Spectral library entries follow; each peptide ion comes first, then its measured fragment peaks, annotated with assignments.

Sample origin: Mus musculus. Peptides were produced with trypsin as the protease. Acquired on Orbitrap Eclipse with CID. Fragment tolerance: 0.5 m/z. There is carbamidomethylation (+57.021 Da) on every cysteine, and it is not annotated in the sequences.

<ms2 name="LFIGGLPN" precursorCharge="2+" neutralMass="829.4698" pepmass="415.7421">
<data>
  <peak mz="173.06" intensity="12"/>
  <peak mz="183.16" intensity="7"/>
  <peak mz="211.15" intensity="7"/>
  <peak mz="227.01" intensity="10"/>
  <peak mz="229.07" intensity="7"/>
  <peak mz="230.10" intensity="100" ion="y2"/>
  <peak mz="231.08" intensity="7"/>
  <peak mz="233.18" intensity="10" ion="a2"/>
  <peak mz="241.10" intensity="6"/>
  <peak mz="244.13" intensity="11"/>
  <peak mz="253.07" intensity="9"/>
  <peak mz="261.08" intensity="36" ion="b2"/>
  <peak mz="267.05" intensity="9"/>
  <peak mz="269.09" intensity="7"/>
  <peak mz="271.05" intensity="13"/>
  <peak mz="281.19" intensity="6"/>
  <peak mz="283.04" intensity="11"/>
  <peak mz="285.16" intensity="10"/>
  <peak mz="300.14" intensity="7"/>
  <peak mz="301.04" intensity="13"/>
  <peak mz="309.11" intensity="6"/>
  <peak mz="315.10" intensity="6"/>
  <peak mz="337.03" intensity="7"/>
  <peak mz="339.01" intensity="14"/>
  <peak mz="341.13" intensity="14"/>
  <peak mz="342.11" intensity="9"/>
  <peak mz="343.16" intensity="36" ion="y3"/>
  <peak mz="352.97" intensity="15"/>
  <peak mz="354.10" intensity="7"/>
  <peak mz="357.22" intensity="15"/>
  <peak mz="358.91" intensity="6"/>
  <peak mz="361.33" intensity="8"/>
  <peak mz="369.15" intensity="17"/>
  <peak mz="374.17" intensity="34" ion="b3"/>
  <peak mz="374.95" intensity="12"/>
  <peak mz="381.18" intensity="21"/>
  <peak mz="387.13" intensity="6"/>
  <peak mz="395.01" intensity="10"/>
  <peak mz="395.85" intensity="13"/>
  <peak mz="397.17" intensity="89"/>
  <peak mz="397.69" intensity="7"/>
  <peak mz="398.13" intensity="46"/>
  <peak mz="398.65" intensity="7"/>
  <peak mz="399.13" intensity="34"/>
  <peak mz="400.21" intensity="17" ion="y4"/>
  <peak mz="402.11" intensity="11"/>
  <peak mz="405.14" intensity="11"/>
  <peak mz="406.12" intensity="35"/>
  <peak mz="406.53" intensity="14"/>
  <peak mz="407.14" intensity="17"/>
  <peak mz="408.52" intensity="12"/>
  <peak mz="409.29" intensity="8"/>
  <peak mz="431.23" intensity="8" ion="b4"/>
  <peak mz="457.16" intensity="15" ion="y5"/>
  <peak mz="457.52" intensity="7"/>
  <peak mz="458.17" intensity="10"/>
  <peak mz="488.29" intensity="32" ion="b5"/>
  <peak mz="537.20" intensity="9"/>
  <peak mz="570.28" intensity="26" ion="y6"/>
  <peak mz="571.21" intensity="9" ion="y6 iso1"/>
  <peak mz="601.39" intensity="96" ion="b6"/>
  <peak mz="602.33" intensity="21" ion="b6 iso1"/>
  <peak mz="651.25" intensity="9"/>
  <peak mz="698.40" intensity="8" ion="b7"/>
</data>
</ms2>
Reliability: 99%